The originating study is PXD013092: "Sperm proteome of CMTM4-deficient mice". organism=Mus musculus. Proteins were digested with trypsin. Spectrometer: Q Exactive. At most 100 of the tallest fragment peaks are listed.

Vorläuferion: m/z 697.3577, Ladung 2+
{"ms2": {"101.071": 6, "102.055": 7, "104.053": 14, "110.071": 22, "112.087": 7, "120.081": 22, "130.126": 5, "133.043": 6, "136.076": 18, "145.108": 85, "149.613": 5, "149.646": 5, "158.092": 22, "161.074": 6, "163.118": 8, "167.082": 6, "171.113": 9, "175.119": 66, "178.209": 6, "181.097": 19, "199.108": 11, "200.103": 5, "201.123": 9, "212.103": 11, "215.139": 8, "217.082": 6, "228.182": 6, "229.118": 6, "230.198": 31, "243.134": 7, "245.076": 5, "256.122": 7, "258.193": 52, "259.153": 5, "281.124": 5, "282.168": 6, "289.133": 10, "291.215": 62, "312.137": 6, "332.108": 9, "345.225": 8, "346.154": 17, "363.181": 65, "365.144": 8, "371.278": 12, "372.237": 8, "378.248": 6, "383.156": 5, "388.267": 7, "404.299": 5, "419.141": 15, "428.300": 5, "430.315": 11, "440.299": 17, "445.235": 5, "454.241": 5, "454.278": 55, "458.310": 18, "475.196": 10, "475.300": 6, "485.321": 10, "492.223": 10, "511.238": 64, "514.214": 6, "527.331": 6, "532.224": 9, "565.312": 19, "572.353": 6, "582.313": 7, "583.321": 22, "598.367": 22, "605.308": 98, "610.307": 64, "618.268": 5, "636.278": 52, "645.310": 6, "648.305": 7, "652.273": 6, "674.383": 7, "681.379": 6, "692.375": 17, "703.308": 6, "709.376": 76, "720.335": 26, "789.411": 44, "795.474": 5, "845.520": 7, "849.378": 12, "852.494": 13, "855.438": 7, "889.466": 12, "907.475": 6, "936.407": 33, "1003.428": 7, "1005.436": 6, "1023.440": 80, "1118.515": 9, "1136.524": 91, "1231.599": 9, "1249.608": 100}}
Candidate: (itraq4)-LLSSEDIEGMR (99%)
Mods: an iTRAQ 4-plex tag on the N-terminus | Theoretical neutral mass: 1392.7041 Da | Explained intensity: 49% | Measured neutral mass: 1392.701 Da
Ions assigned:
ion	m/z
imm. E	102.055
imm. M	104.053
imm. R-NH3	112.087
intact tag	145.108
y(1)-NH3	158.092
y(1)	175.119
int. LS	201.123
int. IE-CO	215.139
int. SE	217.082
int. DI	229.118
a(1)	230.198
int. IE	243.134
int. ED	245.076
b(1)	258.193
y(2)-NH3	289.133
int. SED	332.108
y(3)-NH3	346.154
y(3)	363.181
b(2)	371.278
int. SSED	419.141
a(3)	430.315
b(3)-H2O	440.299
b(3)	458.310
y(4)-NH3	475.196
y(4)	492.223
b(4)-H2O	527.331
y(5)	605.308
b(5)	674.383
y(6)-NH3	703.308
y(6)	720.335
b(6)	789.411
y(7)	849.378
y(8)	936.407
y(9)-H2O	1005.436
y(9)	1023.440
y(10)-H2O	1118.515
y(10)	1136.524